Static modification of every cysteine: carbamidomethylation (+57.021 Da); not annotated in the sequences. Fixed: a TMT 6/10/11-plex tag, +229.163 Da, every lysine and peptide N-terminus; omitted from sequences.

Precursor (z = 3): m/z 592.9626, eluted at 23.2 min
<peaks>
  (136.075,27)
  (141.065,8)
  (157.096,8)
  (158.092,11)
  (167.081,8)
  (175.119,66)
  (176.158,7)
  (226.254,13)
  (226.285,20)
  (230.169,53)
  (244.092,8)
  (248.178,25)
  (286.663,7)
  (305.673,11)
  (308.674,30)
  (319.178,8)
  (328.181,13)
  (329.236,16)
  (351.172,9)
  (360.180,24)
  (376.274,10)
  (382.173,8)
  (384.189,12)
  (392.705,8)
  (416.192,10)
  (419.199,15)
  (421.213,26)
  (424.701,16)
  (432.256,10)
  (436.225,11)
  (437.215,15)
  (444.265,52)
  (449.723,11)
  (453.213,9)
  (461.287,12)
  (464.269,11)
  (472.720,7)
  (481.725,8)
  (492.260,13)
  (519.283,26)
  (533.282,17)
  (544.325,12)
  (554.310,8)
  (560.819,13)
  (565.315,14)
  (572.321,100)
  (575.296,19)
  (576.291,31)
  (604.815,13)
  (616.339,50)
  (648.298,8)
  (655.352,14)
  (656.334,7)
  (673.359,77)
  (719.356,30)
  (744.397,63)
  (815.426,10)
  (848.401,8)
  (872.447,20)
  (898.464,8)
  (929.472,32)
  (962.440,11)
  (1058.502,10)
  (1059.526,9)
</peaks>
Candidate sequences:
#1 VDQM(ox)EGGAAGPSASVR (confidence 99%)
Mods: oxidation on M4 | Formula: C69[13C]4H122N21[15N]O27S | Precursor error: -0.9 ppm | Cleavages seen: 13 of 15 | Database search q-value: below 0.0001 | Protein's organism: Homo sapiens | Neutral mass: 1775.866 Da | Residues whose order the peaks leave open: A13-V15
Matched peaks: 175.12: y(1) | 432.26: y(4) | 519.28: y(5) | 616.34: y(6) | 308.67: y(6)^2 | 673.36: y(7) | 744.40: y(8) | 815.43: y(9) | 872.45: y(10) | 929.47: y(11) | 1058.50: y(12) | 329.24: b(1) | 444.27: b(2) | 572.32: b(3) | 719.36: b(4) | 848.40: b(5) | 962.44: b(7) | 158.09: y(1)-17 | 655.35: y(7)-18 | 656.33: y(7)-17 | 328.18: y(7)-18^2 | 554.31: b(3)-18 | 544.33: a(3) | 244.09: internal DQ | 230.17: tag ion

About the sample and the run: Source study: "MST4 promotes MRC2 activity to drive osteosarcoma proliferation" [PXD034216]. The sample was prepared from Homo sapiens. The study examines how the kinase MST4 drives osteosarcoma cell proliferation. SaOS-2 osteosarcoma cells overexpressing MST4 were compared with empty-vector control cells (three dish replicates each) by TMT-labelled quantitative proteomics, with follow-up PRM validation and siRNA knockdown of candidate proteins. The sample: strain: SaOS-2; material: osteosarcoma cells; tmt mix: MST4 overexpression and empty vector control, three replicates each. Cleaved with trypsin. Spectra were recorded on Orbitrap Fusion using HCD fragmentation.